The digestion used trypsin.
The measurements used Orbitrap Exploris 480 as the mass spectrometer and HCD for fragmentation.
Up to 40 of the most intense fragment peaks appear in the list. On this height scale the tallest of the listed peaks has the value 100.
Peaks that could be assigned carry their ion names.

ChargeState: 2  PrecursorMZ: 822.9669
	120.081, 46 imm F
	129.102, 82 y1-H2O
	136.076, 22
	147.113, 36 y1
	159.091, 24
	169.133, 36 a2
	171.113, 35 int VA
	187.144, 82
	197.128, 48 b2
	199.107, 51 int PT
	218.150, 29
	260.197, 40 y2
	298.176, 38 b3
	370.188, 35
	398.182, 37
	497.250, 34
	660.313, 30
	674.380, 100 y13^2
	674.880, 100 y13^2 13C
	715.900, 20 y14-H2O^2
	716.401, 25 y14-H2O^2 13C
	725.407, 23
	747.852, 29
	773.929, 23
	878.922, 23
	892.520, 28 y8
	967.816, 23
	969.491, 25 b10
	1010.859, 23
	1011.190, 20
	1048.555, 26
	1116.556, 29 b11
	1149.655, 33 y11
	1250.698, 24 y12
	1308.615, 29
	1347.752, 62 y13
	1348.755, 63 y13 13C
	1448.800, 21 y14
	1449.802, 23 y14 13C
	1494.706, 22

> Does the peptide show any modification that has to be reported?
None.

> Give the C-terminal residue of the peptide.
K, lysine.

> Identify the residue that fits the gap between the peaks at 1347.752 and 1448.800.
The spacing comes out at 101.048. That corresponds to threonine (T), residue mass 101.048.

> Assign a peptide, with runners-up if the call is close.
VPTPTGSLTDFVAVLK, probability 99%

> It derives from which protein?
Glyceraldehyde-3-phosphate dehydrogenase (Amuc_1417, B2UKW7), residues 233 to 248.